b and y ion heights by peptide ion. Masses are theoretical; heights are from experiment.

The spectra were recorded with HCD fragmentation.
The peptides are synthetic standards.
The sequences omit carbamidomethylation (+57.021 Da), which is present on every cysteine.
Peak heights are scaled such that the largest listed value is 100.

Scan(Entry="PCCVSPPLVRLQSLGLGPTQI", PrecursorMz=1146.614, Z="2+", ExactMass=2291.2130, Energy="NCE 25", productMz=[1689.006, 515.282, 604.222, 685.388, 1607.840, 1777.945, 517.190, 1081.066, 458.261, 418.121, 1776.038, 258.091, 1407.724, 1834.967, 845.007, 1017.037, 1282.748, 1010.480, 889.476, 260.160, 1875.106, 917.987, 885.504, 628.366, 798.472, 911.411, 1591.953, 1494.756, 1013.563, 1166.581, 966.513, 832.934, 701.275], RelativeIntensity=[100, 87, 86, 69, 56, 55, 53, 49, 48, 48, 47, 42, 26, 25, 25, 23, 21, 19, 17, 17, 16, 15, 15, 13, 13, 11, 11, 11, 10, 9, 8, 7, 6], annotation=["y16", "y5", "b5", "y7", "b14", "b16", "b4", "b20^2", "y4", "b3", "y17", "b2", "b12", "b17", "y16^2", "b19^2", "y12", "b9", "b16^2", "y2", "y18", "b17^2", "y9", "y6", "y8", "b8", "y15", "b13", "y10", "b10", "b18^2", "b15^2", "b6"])

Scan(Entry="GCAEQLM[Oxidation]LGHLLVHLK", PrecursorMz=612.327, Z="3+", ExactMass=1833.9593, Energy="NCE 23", productMz=[809.461, 773.942, 218.059, 709.421, 645.392, 289.096, 588.850, 418.139, 515.332, 458.790, 546.198, 659.282, 609.408, 397.256, 430.279, 916.573, 260.197, 844.934, 496.324, 147.113, 806.317, 788.392, 1029.657, 722.492, 557.244, 919.401], RelativeIntensity=[100, 37, 26, 17, 14, 9, 8, 4, 2, 2, 2, 1, 1, 1, 1, 1, 1, 1, 1, 1, 1, 1, 1, 1, 1, 1], annotation=["y14^2", "y13^2", "b2", "y12^2", "y11^2", "b3", "y10^2", "b4", "y9^2", "y8^2", "b5", "b6", "y5", "y3", "y7^2", "y8", "y2", "b15^2", "y4", "y1", "b7", "b14^2", "y9", "y6", "b10^2", "b8"])

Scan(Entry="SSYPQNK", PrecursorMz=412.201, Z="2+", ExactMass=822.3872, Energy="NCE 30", productMz=[486.267, 649.330, 261.156, 147.113, 175.071, 325.169, 243.637, 389.214, 736.362], RelativeIntensity=[100, 27, 23, 16, 15, 10, 8, 8, 5], annotation=["y4", "y5", "y2", "y1", "b2", "y5^2", "y4^2", "y3", "y6"])